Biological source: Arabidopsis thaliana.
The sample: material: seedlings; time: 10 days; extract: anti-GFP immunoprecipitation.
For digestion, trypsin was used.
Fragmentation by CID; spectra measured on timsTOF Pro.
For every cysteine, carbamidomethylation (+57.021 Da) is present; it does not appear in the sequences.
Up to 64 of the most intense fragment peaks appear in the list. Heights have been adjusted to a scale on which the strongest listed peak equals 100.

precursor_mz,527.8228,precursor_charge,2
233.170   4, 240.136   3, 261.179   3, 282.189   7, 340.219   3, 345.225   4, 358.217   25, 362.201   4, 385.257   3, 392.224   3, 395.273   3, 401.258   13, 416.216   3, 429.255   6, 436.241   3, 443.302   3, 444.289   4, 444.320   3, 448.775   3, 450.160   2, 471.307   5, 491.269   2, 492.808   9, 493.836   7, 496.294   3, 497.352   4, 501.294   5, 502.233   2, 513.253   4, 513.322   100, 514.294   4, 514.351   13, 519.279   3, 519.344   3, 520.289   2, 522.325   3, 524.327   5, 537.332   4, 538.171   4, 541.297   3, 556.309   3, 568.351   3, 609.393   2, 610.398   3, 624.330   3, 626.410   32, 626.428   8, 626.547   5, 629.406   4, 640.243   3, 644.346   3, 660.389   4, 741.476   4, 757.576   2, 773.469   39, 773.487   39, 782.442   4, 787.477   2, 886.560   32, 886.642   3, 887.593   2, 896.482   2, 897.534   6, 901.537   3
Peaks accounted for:
345.225	y3
513.322	y5
626.410	y6
773.469	y7
886.560	y8
282.189	b3
429.255	b4
496.294	y5-NH3
524.327	b5-H2O
401.258	a4
240.136	internal-PAA
358.217	internal-PLF
Candidates, best first:
  APLFIPAAVR 99%
Chemical formula: C51H83N13O11 | Precursor mass error: -2.3 ppm | Explained intensity: 54% | Cleavages seen: 5 of 9 | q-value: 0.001 | Observed mass: 1053.631 Da | Specificity: one end was not made by the enzyme